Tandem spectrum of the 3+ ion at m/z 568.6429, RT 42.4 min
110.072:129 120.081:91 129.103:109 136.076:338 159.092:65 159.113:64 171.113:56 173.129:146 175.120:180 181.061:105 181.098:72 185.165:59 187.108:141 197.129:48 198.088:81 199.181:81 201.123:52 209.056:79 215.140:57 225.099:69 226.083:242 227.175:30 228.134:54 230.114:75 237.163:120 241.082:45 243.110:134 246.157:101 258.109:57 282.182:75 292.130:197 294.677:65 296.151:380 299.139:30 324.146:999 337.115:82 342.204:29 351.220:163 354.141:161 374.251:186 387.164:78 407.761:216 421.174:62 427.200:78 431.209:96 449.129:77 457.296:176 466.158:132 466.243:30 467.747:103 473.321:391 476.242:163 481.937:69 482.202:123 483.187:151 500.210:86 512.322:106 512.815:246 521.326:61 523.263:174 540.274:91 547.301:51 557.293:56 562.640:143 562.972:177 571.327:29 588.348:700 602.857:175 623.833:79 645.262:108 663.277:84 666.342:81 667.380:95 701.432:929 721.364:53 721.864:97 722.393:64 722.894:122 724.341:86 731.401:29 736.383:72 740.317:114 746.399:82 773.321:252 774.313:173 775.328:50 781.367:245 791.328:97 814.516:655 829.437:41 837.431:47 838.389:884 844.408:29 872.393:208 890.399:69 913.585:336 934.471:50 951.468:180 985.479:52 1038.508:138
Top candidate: QNQEYQVLLDVKAR
ID confidence: 0.99
Modifications: none | Chemical formula: C74H122N22O24 | Calculated mass: 1702.9002 Da | Intensity explained: 56%
Marked peaks: {"y1": 175.120, "y2": 246.157, "y3": 374.251, "y4": 473.321, "y4++": 237.163, "y5": 588.348, "y5++": 294.677, "y6": 701.432, "y6++": 351.220, "y7": 814.516, "y7++": 407.761, "y8": 913.585, "y8++": 457.296, "y9++": 521.326, "y10++": 602.857, "y11++": 667.380, "y12++": 731.401, "b2": 243.110, "b4": 500.210, "b5": 663.277, "b6": 791.328, "b7": 890.399, "y5-NH3": 571.327, "y9-H2O++": 512.322, "y9-NH3++": 512.815, "y12-NH3++": 722.894, "b2-H2O": 225.099, "b2-NH3": 226.083, "b3-NH3": 354.141, "b4-H2O": 482.202, "b4-NH3": 483.187, "b5-H2O": 645.262, "b6-H2O": 773.321, "b6-NH3": 774.313, "b7-H2O": 872.393, "b8-H2O": 985.479, "b12-NH3++": 721.364, "precursor-H2O+++": 562.640, "precursor-NH3+++": 562.972, "int(LL-CO)": 199.181, "int(LL)": 227.175, "int(QV)": 228.134, "int(QE-CO)": 230.114, "int(QE)": 258.109, "int(YQ)": 292.130, "int(LLD)": 342.204, "int(QEY)": 421.174, "Imm-Y": 136.076}

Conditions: The sample was obtained from Homo sapiens. Digested with trypsin. The experiment used HCD for fragmentation.